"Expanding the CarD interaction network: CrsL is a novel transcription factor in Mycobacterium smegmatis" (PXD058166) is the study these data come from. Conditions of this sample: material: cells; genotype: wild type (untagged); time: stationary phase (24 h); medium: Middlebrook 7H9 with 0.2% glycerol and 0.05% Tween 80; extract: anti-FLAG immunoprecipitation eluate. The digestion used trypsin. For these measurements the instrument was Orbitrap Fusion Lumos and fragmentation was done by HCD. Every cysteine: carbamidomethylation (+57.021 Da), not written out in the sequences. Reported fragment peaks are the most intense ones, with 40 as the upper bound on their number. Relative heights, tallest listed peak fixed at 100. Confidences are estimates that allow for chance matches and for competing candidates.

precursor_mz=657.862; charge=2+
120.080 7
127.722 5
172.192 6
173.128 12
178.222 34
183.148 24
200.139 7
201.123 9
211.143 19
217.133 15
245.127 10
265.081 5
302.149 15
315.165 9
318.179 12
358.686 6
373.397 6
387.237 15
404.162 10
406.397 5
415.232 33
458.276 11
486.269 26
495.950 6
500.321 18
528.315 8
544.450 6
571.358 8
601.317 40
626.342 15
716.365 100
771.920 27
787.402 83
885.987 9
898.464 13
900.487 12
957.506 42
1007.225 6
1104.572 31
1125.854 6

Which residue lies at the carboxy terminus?
R, that is, arginine.

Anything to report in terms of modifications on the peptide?
No.

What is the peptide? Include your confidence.
1. LPFGIAPTSQGAR: 0.99

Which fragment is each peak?
120.080 -> Imm-F, 183.148 -> a2, 211.143 -> b2, 217.133 -> internal-PF-28, 245.127 -> internal-PF, 302.149 -> internal-PFG, 318.179 -> internal-FGI, 358.686 -> y7^2+, 387.237 -> a4, 415.232 -> b4, 486.269 -> internal-PFGIA, 500.321 -> a5, 528.315 -> b5, 601.317 -> y12^2+, 716.365 -> y7, 787.402 -> y8, 900.487 -> y9, 957.506 -> y10, 1104.572 -> y11

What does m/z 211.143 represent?
The ion observed at m/z 211.143 is b2. It represents the first 2 residues (LP), charge 1+.

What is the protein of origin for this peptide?
Conserved exported protein (MSMEI_5632, I7G8U1), residues 236 to 248.

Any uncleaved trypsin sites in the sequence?
Count: 0.

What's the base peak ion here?
The identity of the m/z 716.365 peak is y7: the last 7 residues (PTSQGAR), charge 1+.